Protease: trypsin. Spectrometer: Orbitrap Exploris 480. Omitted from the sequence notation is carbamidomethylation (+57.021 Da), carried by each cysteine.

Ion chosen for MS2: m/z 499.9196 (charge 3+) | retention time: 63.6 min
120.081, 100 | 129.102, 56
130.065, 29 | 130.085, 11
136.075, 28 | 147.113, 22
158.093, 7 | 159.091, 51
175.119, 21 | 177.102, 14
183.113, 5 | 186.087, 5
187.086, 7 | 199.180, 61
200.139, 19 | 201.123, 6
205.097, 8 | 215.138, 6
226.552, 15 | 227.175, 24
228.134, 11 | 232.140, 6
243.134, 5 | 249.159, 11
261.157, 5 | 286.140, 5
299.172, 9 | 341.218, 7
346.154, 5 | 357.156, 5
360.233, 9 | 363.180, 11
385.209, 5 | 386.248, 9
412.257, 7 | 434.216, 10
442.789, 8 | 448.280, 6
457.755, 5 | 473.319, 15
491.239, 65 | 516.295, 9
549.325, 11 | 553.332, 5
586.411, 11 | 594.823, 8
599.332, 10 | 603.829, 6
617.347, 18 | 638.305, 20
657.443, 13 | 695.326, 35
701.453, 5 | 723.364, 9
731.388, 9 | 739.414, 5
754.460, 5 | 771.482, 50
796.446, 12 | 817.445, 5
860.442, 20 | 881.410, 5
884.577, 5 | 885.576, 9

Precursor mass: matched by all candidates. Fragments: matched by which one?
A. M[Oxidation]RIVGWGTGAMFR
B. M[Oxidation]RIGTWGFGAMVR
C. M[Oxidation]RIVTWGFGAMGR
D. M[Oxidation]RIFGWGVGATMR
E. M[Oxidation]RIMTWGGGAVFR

Choice C (M[Oxidation]RIVTWGFGAMGR). The matched b and y ions number 2 for A, 1 for B, 11 for C, 1 for D and 2 for E.

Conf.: high
Peaks accounted for: {"y1": 175.12, "y2": 232.14, "y3": 363.18, "y4": 434.22, "y5": 491.24, "y6": 638.31, "y7": 695.33, "y8": 881.41, "b4": 516.30, "b5": 617.35, "b7": 860.44, "y1-NH3": 158.09, "y3-NH3": 346.15, "b5-H2O": 599.33, "b7-CH4SO": 796.45, "imm. F": 120.08, "imm. W": 159.09}